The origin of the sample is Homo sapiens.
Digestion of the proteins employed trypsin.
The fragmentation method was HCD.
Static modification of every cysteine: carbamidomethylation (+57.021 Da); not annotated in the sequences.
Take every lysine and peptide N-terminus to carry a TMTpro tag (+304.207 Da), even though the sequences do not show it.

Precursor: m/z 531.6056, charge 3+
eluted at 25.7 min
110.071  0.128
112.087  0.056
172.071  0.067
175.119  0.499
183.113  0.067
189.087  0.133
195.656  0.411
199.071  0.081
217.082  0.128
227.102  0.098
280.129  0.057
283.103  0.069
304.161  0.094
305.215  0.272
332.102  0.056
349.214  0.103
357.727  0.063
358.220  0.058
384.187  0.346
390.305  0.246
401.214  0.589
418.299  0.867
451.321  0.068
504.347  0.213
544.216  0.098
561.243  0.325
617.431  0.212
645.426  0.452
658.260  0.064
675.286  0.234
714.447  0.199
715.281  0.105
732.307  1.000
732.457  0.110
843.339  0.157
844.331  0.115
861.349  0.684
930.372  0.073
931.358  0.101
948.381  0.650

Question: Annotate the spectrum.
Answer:
y1 175.119
y2 304.161
y3 401.214
y4 561.243
y5 675.286
y6 732.307
y7 861.349
y8 948.381
b1 418.299
b3 645.426
b4 732.457
y3-NH3 384.187
y4-NH3 544.216
y5-NH3 658.260
y6-NH3 715.281
y7-H2O 843.339
y7-NH3 844.331
y8-H2O 930.372
y8-NH3 931.358
b4-H2O 714.447
a1 390.305
a2 504.347
a3 617.431
int. GN 172.071
int. SE-CO 189.087
int. SE-H2O 199.071
int. SE 217.082
int. PE 227.102
int. GNC 332.102
imm R-NH3 112.087
whole tag 305.215

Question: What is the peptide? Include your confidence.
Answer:
* INISEGNCPER, 0.99

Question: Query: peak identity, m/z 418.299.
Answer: The ion observed at m/z 418.299 is b1. It represents the first residue (I), charge 1+.